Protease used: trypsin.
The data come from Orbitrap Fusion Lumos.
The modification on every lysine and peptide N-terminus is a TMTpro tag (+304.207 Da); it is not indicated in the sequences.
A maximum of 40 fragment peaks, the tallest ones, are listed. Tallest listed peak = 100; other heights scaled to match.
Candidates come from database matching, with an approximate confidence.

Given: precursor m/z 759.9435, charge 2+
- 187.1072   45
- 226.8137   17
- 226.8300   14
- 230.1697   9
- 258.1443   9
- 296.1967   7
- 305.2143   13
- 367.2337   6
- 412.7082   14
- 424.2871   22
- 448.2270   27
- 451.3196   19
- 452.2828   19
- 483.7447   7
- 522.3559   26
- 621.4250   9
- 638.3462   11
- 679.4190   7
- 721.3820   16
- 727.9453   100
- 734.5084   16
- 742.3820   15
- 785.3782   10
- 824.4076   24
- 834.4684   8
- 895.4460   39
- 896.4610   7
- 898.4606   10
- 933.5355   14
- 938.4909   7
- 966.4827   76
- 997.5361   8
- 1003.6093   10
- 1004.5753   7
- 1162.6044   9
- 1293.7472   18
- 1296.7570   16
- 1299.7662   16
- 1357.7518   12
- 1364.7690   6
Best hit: FM[Oxidation]ADLVAK, 0.99
Modifications: oxidation on M2; Theoretical neutral mass: 1517.8773 Da; Intensity explained: 42%; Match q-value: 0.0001
Matched peaks:
precursor-64(2+): 727.95
y2: 522.36
a1: 424.29
y1: 451.32
b1: 452.28
y4: 734.51
b4-64: 721.38
b6-64: 933.54
cleaved tag: 305.21
b4: 785.38
b5: 898.46
y7-64: 1003.61
y3: 621.43
b6: 997.54
b5-64: 834.47
b7-64: 1004.58